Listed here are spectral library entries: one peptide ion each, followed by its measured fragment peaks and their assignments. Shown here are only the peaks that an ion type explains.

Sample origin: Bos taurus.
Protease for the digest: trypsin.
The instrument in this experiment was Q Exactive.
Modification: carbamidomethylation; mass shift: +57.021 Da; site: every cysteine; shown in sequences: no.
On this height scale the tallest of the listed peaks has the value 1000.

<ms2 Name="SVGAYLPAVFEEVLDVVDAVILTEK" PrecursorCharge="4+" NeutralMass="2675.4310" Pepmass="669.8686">
<productMz>120.082 136.076 159.114 169.098 187.109 215.104 229.119 244.130 259.094 268.167 277.120 286.141 292.130 297.157 315.168 328.188 377.205 405.215 406.163 460.221 478.231 490.289 505.232 573.306 591.316 603.374 673.322 702.443 759.407 773.480 858.476 888.507 987.576 1201.673 1314.756</productMz>
<relInt>527 312 1000 121 476 174 196 170 130 117 179 194 335 148 120 177 365 119 170 280 121 414 124 307 231 544 212 302 183 314 175 923 504 234 124</relInt>
<ion>"immonium F" "immonium Y" "a2" "b2-H2O" "b2" "internal-DV" "internal-EV" "b3" "internal-EE" "internal-PAV" "internal-FE" "internal-VDA" "internal-GAY" "b4-H2O" "b4" "internal-VLD" "y3" "internal-GAYL" "internal-FEE" "b5-H2O" "b5" "y4" "internal-VFEE" "b6-H2O" "b6" "y5" "internal-PAVFEE" "y6" "b8" "y7" "b9" "y8" "y9" "y11" "y12"</ion>
</ms2>
Probability correct: 99%